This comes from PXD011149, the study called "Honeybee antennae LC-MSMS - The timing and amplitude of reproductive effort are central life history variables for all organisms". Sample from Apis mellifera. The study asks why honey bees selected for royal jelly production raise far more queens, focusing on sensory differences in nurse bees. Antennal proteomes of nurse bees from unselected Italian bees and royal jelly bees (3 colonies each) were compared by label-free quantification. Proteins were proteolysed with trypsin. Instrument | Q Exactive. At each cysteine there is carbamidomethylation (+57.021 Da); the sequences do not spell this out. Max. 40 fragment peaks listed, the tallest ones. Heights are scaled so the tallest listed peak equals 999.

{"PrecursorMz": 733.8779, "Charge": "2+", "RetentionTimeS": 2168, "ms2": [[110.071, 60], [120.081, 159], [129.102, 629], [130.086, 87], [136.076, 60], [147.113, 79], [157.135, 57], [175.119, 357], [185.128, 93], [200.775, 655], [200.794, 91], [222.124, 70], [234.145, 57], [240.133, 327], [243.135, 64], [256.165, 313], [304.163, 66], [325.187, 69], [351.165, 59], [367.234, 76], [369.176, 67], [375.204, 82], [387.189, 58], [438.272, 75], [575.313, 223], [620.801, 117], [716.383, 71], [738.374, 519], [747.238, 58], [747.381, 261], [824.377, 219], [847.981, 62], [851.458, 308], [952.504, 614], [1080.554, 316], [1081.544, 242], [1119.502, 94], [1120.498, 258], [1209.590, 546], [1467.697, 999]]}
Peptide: EKEQTLYSLAER [confident]
Chemical formula: C63H103N17O23; Error: -0.0 ppm; Bonds covered: 9 of 11; From protein: alanine transaminase (409196, A0A7M7GL01); Protein positions: 425-436; Protein's organism: Apis mellifera; Observed mass: 1465.741 Da
Fragment matches:
136.076	immonium Y
157.135	int. LA-CO
175.119	y1
185.128	int. LA
240.133	b2-H2O
304.163	y2
369.176	b3-H2O
375.204	y3
387.189	b3
575.313	y5
738.374	y6
851.458	y7
952.504	y8
1080.554	y9
1209.590	y10